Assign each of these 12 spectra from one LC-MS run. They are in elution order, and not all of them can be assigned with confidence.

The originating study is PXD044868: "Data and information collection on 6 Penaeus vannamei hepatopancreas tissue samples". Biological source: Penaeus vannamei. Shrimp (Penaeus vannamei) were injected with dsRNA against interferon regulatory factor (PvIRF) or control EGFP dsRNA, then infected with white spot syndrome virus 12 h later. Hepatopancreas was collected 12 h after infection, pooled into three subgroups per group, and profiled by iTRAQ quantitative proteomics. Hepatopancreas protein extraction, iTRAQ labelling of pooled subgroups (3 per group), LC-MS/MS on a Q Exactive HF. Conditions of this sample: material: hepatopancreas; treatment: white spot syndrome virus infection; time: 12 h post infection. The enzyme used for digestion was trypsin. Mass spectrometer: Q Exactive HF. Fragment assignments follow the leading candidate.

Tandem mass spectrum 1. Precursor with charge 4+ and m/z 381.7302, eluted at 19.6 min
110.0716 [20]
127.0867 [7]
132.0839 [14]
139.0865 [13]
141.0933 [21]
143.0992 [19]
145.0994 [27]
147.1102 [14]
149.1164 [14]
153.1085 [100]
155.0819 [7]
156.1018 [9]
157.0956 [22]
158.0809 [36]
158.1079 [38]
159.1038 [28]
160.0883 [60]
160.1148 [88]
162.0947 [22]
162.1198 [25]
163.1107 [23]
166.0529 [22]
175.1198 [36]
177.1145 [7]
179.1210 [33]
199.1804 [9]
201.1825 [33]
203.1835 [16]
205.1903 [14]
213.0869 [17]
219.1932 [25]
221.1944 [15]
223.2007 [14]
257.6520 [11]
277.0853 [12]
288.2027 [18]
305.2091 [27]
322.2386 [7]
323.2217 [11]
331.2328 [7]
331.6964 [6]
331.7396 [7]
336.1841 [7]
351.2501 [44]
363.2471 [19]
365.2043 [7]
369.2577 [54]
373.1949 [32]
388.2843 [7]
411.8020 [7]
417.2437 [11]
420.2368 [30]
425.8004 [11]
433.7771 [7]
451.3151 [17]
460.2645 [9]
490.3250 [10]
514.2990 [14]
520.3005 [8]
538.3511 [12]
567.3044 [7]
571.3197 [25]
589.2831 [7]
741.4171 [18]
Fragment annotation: y1 +R = 175.1198; y2 +I = 288.2027; y3 +E = 417.2437; y4 +P = 514.2990; y4^2 = 257.6520; y5 +G = 571.3197; b1 +[iTRAQ8plex]-D = 420.2368
Best match: [iTRAQ8plex]-DTK[iTRAQ8plex]GPEIR
Match confidence: fairly confident, 90%
Next best: none

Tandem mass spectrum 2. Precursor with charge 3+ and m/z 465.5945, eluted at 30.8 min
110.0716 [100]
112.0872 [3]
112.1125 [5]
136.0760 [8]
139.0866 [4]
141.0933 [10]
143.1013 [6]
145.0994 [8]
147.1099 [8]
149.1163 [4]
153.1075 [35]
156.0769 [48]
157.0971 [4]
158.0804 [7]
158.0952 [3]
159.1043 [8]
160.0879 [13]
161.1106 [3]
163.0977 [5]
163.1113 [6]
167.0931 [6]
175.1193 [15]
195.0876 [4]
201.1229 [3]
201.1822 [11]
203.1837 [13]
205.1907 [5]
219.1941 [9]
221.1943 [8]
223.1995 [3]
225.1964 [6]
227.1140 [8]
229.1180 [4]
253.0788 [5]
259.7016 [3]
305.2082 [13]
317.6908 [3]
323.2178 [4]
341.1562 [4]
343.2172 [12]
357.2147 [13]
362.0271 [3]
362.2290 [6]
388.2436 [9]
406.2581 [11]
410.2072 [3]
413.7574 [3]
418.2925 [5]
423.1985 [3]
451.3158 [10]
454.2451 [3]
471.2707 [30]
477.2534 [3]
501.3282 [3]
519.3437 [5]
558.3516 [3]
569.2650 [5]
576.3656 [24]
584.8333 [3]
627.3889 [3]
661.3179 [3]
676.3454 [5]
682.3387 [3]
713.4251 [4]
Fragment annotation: y1 +H = 156.0769; y2 +A = 227.1140; y3 +N = 341.1562; y4 +I = 454.2451; y5 +D = 569.2650; y7^2 +HL = 410.2072; b1 +[iTRAQ8plex]-T = 406.2581; b2 +I = 519.3437; b3 +G = 576.3656; b4 +H = 713.4251; b4^2 = 357.2147; b5^2 +L = 413.7574; b6^2 +D = 471.2707; b8^2 +IN = 584.8333; b2-H2O = 501.3282; b3-H2O = 558.3516; int GH-CO = 167.0931; int GH = 195.0876; int LD-CO = 201.1229; int LD = 229.1180; int GHLD = 423.1985; immonium H = 110.0716
Best match: [iTRAQ8plex]-TIGHLDINAH
Match confidence: confident, 99%
Next best: none

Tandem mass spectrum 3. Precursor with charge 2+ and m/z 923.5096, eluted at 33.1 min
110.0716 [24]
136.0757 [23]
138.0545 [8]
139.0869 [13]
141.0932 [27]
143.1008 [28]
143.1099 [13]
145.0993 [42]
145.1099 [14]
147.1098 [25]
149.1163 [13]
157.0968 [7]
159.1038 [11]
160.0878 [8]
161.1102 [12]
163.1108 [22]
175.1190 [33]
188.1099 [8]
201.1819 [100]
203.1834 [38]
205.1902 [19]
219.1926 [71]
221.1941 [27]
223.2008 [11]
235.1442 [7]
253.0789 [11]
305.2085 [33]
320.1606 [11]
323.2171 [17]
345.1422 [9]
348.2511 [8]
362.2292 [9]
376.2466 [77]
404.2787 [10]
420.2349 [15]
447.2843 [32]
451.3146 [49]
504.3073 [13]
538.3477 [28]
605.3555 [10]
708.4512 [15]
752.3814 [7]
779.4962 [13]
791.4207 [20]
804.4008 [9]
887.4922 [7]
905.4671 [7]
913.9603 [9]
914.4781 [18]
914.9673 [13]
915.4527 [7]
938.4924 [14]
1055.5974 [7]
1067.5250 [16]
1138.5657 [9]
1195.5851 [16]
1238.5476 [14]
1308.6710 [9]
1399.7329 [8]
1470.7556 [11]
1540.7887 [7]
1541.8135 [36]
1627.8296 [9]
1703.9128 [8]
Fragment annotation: y1 +K[iTRAQ8plex] = 451.3146; y2 +S = 538.3477; y4 +GI = 708.4512; y5 +A = 779.4962; y7 +FE = 1055.5974; y11 = 1399.7329; y12 +A = 1470.7556; b1 +[iTRAQ8plex]-A = 376.2466; b2 +A = 447.2843; b3 +G = 504.3073; b4 +T = 605.3555; b6 +GE = 791.4207; b7 +F = 938.4924; b8 +E = 1067.5250; b9 +A = 1138.5657; b10 +G = 1195.5851; b11 +I = 1308.6710; a1 = 348.2511; int GTGE = 345.1422
Best match: [iTRAQ8plex]-AAGTGEFEAGISK[iTRAQ8plex]
Match confidence: confident, 99%
Next best: none

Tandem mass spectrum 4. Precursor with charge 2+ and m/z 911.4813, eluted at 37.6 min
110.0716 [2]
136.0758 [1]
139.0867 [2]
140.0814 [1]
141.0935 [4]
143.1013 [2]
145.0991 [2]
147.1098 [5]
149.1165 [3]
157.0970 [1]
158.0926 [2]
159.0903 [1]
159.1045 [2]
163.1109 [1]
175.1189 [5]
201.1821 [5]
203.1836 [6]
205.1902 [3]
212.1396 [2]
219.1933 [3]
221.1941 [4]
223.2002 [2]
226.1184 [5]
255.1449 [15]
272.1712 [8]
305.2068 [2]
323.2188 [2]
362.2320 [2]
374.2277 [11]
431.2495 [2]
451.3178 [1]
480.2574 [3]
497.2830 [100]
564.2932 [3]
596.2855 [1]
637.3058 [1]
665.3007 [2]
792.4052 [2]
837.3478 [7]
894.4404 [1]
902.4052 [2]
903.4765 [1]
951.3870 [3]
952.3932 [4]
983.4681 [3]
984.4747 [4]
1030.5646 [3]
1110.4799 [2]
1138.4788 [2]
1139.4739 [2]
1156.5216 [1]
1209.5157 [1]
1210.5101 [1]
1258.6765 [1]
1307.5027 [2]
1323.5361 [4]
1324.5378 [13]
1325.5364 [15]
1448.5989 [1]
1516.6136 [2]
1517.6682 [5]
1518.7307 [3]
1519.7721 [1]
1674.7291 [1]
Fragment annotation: y1 +R = 175.1189; y9 = 1030.5646; y11 +LD = 1258.6765; b1 +[iTRAQ8plex]-G = 362.2320; b3 +SD = 564.2932; b5 +LD = 792.4052; y1-NH3 = 158.0926
Best match: [iTRAQ8plex]-GSDLDASTQQLLNR
Match confidence: tentative, 50%
Next best: none

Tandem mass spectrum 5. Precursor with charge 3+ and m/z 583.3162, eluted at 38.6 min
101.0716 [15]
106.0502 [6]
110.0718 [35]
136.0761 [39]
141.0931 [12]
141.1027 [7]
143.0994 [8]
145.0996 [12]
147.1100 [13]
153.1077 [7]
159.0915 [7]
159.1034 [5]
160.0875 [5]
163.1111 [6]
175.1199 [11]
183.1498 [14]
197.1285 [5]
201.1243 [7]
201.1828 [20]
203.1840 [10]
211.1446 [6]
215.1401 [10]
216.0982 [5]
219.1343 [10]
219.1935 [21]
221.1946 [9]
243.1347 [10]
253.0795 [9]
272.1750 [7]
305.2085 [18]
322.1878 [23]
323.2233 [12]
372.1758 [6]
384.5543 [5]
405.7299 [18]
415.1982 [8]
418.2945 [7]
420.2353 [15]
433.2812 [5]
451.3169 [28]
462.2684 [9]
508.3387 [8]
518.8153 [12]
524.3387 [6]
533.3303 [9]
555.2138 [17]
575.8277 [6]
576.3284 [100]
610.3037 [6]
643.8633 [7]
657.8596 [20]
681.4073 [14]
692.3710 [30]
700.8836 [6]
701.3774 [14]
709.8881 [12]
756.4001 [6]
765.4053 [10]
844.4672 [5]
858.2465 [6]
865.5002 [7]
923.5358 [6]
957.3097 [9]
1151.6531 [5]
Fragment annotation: y1 +S = 106.0502; y2 +L = 219.1343; b4^2 = 405.7299; b5 +L = 923.5358; b5^2 = 462.2684; b6^2 +L = 518.8153; b7 +D = 1151.6531; b7^2 = 576.3284; b8^2 +Y = 657.8596; b9^2 +S = 701.3774; b10^2 +Q = 765.4053; y2-H2O = 201.1243; b9-H2O^2 = 692.3710; b10-H2O^2 = 756.4001; int SQ = 216.0982; immonium Q = 101.0716; immonium H = 110.0718; immonium Y = 136.0761
Best match: [iTRAQ8plex]-HRPDLLDYSQLS
Match confidence: confident, 99%
Next best: none

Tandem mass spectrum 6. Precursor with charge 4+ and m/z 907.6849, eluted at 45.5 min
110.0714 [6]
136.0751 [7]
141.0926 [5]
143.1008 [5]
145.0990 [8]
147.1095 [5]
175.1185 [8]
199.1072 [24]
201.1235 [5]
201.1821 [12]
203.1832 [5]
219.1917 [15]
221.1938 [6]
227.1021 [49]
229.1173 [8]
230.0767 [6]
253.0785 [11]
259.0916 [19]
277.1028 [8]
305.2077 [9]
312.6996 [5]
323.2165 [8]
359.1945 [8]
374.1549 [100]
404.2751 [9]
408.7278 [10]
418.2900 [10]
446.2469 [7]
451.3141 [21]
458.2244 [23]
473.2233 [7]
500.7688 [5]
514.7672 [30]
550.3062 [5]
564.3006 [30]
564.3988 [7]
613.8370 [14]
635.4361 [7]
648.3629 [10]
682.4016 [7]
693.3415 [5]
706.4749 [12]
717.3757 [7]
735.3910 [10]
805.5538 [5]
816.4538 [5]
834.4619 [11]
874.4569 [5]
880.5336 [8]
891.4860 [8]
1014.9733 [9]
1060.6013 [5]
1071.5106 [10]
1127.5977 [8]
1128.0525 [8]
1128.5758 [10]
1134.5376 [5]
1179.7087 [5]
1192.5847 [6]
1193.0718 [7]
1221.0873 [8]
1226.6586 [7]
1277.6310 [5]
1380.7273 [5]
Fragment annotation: y2 +EE = 277.1028; y3 +P = 374.1549; y4 +V = 473.2233; b4 = 648.3629; b5 +S = 735.3910; b6 +V = 834.4619; b7 +G = 891.4860; b17^2 = 1014.9733; b18^2 +I = 1071.5106; b19^2 +I = 1128.0525; b20^2 +E = 1192.5847; b21^2 +G = 1221.0873; b22^2 +I = 1277.6310; y2-H2O = 259.0916; b5-H2O = 717.3757; b6-H2O = 816.4538; b7-NH3 = 874.4569; b9-H2O = 1134.5376; immonium H = 110.0714
Best match: [iTRAQ8plex]-GSAQSVGC[Carbamidomethyl]TVEGQNPHDIIEGINDGSVEVPEE
Match confidence: fairly confident, 90%
Next best: none

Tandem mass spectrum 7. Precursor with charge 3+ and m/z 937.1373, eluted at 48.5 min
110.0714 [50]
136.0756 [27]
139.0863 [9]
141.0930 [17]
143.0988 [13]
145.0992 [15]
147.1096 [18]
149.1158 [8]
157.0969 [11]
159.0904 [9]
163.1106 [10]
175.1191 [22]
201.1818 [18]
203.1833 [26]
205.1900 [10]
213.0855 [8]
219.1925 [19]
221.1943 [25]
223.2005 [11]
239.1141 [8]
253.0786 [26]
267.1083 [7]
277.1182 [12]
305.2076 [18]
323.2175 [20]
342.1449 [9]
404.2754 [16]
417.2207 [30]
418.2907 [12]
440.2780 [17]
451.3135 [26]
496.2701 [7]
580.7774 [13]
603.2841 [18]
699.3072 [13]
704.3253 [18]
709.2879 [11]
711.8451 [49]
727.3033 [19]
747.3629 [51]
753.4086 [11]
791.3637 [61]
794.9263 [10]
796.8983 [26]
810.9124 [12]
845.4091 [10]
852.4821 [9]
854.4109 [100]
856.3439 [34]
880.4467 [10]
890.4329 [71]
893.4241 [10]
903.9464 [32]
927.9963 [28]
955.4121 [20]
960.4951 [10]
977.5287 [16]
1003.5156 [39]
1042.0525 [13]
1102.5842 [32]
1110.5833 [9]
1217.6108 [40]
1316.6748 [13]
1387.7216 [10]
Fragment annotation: y1 +R = 175.1191; y4 +GQG = 417.2207; y6 +GE = 603.2841; y7 +T = 704.3253; y8 +S = 791.3637; y9 +V = 890.4329; y10 +I = 1003.5156; y11 +V = 1102.5842; y12 +D = 1217.6108; y13 +V = 1316.6748; y14 +A = 1387.7216; b7^2 = 580.7774; b9^2 +VY = 711.8451; b10^2 +A = 747.3629; b11^2 +V = 796.8983; b12^2 +D = 854.4109; b13^2 +V = 903.9464; b14^2 +I = 960.4951; b12-H2O^2 = 845.4091; int TH = 239.1141; int HE = 267.1083; int FE = 277.1182; immonium H = 110.0714; immonium Y = 136.0756
Best match: [iTRAQ8plex]-Q[Ammonia-loss]TFETHEVYAVDVIVSTGEGQGR
Match confidence: leaning, 65%
Next best: none

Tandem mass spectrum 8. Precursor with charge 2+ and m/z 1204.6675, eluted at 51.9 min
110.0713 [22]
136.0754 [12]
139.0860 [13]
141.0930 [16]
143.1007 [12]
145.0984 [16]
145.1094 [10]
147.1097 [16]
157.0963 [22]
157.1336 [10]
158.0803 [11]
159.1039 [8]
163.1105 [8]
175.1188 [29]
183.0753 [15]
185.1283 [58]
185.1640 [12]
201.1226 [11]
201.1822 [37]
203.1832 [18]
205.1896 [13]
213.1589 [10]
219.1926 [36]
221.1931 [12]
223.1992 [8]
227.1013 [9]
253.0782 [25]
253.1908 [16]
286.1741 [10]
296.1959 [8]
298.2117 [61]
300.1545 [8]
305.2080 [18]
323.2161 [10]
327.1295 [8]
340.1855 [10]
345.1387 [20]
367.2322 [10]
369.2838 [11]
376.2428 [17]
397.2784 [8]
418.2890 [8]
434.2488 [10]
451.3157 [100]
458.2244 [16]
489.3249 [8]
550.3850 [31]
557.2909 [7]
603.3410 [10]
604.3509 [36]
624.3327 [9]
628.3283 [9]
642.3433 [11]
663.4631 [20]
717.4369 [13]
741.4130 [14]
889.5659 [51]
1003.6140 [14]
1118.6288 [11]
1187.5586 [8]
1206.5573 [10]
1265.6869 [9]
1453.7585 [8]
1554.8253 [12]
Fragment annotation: y1 +K[iTRAQ8plex] = 451.3157; y2 +V = 550.3850; y3 +L = 663.4631; y5 +PE = 889.5659; y6 +N = 1003.6140; y7 +D = 1118.6288; y8 +F = 1265.6869; y10 +ST = 1453.7585; y11 +T = 1554.8253; b2 +LA = 185.1283; b3 +L = 298.2117; b4 +V = 397.2784; b8 = 741.4130; a2 = 157.1336; a4 = 369.2838; int GEI = 300.1545; int DNP = 327.1295; int PEL = 340.1855; int TGGE = 345.1387
Best match: LALVTGGEITSTFDNPELVK[iTRAQ8plex]
Match confidence: confident, 99%
Next best: none

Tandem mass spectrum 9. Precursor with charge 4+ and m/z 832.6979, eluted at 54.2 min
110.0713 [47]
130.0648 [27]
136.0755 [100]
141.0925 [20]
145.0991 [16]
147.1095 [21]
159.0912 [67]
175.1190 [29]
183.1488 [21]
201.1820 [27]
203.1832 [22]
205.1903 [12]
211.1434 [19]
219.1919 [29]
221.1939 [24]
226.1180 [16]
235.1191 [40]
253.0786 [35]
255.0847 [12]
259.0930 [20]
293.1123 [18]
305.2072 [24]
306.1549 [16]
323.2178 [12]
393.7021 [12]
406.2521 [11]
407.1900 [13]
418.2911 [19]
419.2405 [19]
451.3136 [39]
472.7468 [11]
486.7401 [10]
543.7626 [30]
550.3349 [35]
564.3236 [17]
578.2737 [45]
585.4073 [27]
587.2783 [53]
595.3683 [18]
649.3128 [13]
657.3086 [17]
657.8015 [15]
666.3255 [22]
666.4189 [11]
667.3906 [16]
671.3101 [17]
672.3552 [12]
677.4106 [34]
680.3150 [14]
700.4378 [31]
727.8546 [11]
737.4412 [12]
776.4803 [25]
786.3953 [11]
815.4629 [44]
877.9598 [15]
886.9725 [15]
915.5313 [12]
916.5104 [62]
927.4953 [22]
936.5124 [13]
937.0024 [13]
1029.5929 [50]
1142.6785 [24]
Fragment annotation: y5 = 550.3349; b3 +[iTRAQ8plex]-TTG = 564.3236; b4 +I = 677.4106; b5 +V = 776.4803; b15^2 = 886.9725; b16^2 +V = 936.5124; b15-H2O^2 = 877.9598; b16-H2O^2 = 927.4953; int PHA = 306.1549; int ALPH = 419.2405; immonium H = 110.0713; immonium Y = 136.0755
Best match: [iTRAQ8plex]-TTGIVLDTGDGVTHTVPIYEGYALPHAIL
Match confidence: tentative, 60%
Next best: none

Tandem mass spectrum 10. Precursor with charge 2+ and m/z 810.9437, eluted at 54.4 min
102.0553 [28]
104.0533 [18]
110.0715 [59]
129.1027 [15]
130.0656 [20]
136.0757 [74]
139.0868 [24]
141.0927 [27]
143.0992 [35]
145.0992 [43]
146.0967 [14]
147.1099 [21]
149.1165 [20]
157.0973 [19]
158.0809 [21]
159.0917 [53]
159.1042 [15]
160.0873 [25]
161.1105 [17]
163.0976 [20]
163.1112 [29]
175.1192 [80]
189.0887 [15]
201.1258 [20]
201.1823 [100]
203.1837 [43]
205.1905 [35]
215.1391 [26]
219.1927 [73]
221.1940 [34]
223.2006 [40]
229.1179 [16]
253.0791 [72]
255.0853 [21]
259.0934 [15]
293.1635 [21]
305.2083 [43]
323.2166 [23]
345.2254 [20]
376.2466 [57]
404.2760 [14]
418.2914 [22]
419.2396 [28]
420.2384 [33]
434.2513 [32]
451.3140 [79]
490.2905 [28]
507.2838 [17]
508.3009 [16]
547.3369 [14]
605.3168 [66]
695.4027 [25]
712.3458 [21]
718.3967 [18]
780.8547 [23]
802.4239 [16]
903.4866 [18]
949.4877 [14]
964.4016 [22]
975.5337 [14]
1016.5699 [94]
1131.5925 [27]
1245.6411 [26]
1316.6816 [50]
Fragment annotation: y1 +R = 175.1192; y7 = 903.4866; y8 +I = 1016.5699; y9 +N[Deamidated] = 1131.5925; y10 +N = 1245.6411; b1 +[iTRAQ8plex]-A = 376.2466; b2 +N = 490.2905; b3 +N[Deamidated] = 605.3168; b4 +I = 718.3967; b7 +SGI = 975.5337; precursor-NH3^2 = 802.4239; immonium W = 159.0917
Best match: [iTRAQ8plex]-ANN[Deamidated]ISGIWVWR
Match confidence: confident, 99%
Next best: none

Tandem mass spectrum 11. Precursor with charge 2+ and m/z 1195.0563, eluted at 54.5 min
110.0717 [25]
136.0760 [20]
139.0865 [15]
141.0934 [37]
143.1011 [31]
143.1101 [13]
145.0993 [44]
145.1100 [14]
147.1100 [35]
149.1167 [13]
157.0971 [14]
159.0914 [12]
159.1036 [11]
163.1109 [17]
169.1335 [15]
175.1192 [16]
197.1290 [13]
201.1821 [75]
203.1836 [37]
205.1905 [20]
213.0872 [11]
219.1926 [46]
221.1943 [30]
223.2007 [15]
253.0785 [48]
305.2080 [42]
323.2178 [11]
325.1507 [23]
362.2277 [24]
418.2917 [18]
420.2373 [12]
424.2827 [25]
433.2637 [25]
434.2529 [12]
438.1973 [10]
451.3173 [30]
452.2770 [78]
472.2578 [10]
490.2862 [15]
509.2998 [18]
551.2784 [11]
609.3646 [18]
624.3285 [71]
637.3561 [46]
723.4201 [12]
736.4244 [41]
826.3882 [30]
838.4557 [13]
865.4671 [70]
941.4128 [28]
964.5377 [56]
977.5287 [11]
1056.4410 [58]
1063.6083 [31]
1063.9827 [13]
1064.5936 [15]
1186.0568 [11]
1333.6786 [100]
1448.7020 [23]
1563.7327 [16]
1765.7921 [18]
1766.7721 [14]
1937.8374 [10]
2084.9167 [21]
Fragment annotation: y9 = 977.5287; y13 = 1333.6786; y14 +D = 1448.7020; y15 +D = 1563.7327; y17 +SD = 1765.7921; y19 +GD = 1937.8374; b1 +[iTRAQ8plex]-F = 452.2770; b2 +G = 509.2998; b3 +D = 624.3285; b5 +SD = 826.3882; b6 +D = 941.4128; b7 +D = 1056.4410; b18^2 = 1063.9827; a1 = 424.2827; precursor-H2O^2 = 1186.0568; int PFGVA = 472.2578
Best match: [iTRAQ8plex]-FGDSDDDGPAMSRPFGVAML
Match confidence: fairly confident, 90%
Next best: none

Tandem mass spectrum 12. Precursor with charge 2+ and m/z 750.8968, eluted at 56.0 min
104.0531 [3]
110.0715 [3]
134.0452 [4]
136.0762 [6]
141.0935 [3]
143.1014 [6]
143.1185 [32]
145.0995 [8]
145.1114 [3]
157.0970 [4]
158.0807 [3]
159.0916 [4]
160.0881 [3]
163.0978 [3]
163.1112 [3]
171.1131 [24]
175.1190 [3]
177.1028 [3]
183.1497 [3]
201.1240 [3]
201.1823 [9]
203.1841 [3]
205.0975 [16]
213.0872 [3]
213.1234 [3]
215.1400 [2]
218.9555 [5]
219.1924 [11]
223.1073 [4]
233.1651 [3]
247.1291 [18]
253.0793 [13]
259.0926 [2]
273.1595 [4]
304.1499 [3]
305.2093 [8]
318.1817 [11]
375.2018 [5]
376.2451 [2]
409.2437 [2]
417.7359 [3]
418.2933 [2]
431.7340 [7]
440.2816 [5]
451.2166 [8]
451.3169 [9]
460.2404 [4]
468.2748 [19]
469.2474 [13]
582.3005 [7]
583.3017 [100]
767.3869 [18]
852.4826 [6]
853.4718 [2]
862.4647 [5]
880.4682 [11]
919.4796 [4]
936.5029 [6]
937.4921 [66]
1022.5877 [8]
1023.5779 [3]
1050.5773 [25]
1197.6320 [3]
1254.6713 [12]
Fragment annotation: y1 +D = 134.0452; y2 +L = 247.1291; y3 +G = 304.1499; y4 +F = 451.2166; b1 +[iTRAQ8plex]-Y = 468.2748; b2 +D = 583.3017; b4 +PS = 767.3869; b5 +I = 880.4682; b6 +G = 937.4921; b7 +I = 1050.5773; b8 +F = 1197.6320; b9 +G = 1254.6713; b5-H2O = 862.4647; b6-H2O = 919.4796; a1 = 440.2816; a7 = 1022.5877; int IG-CO = 143.1185; int IG = 171.1131; int FG-CO = 177.1028; int SI = 201.1240; int FG = 205.0975; int DP = 213.0872; int GIF = 318.1817; int GIFG = 375.2018; immonium Y = 136.0762
Best match: [iTRAQ8plex]-YDPSIGIFGLD
Match confidence: confident, 99%
Next best: none